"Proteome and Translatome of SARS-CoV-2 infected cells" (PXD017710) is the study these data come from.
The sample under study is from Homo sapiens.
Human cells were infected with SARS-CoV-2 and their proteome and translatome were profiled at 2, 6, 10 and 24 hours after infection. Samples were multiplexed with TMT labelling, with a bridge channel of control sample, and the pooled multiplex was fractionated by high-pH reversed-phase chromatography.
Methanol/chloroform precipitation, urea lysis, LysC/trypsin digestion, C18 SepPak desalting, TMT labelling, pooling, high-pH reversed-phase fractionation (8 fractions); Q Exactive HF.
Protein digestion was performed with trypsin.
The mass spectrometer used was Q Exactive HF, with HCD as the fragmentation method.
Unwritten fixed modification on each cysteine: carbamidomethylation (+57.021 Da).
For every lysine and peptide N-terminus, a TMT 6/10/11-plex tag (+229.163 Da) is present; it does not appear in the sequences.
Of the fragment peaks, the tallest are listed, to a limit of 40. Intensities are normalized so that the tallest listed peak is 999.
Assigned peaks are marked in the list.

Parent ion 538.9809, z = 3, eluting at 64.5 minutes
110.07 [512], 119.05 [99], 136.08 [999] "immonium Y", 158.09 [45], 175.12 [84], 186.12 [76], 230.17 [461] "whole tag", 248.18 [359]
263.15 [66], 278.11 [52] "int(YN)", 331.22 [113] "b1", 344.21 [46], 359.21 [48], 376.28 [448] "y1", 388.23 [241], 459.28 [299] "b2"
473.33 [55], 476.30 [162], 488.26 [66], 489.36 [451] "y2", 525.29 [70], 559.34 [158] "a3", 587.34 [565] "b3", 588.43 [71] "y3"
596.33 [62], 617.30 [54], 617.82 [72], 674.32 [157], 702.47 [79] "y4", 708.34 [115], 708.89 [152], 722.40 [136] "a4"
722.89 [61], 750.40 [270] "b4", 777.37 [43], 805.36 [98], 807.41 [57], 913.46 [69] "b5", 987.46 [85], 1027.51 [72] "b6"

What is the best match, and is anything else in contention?
#1 TQQYYNVLK: 0.99

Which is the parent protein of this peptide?
Medium-chain acyl-CoA ligase ACSF2, mitochondrial (ACSF2, Q96CM8), residues 183 to 191.

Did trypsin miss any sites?
No missed cleavages.

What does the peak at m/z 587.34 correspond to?
Ion: b3. m/z: 587.34. Corresponds to the first 3 residues (TQQ), charge 1+.

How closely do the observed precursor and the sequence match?
The deviation from the calculated m/z of 538.9800 is +1.6 ppm.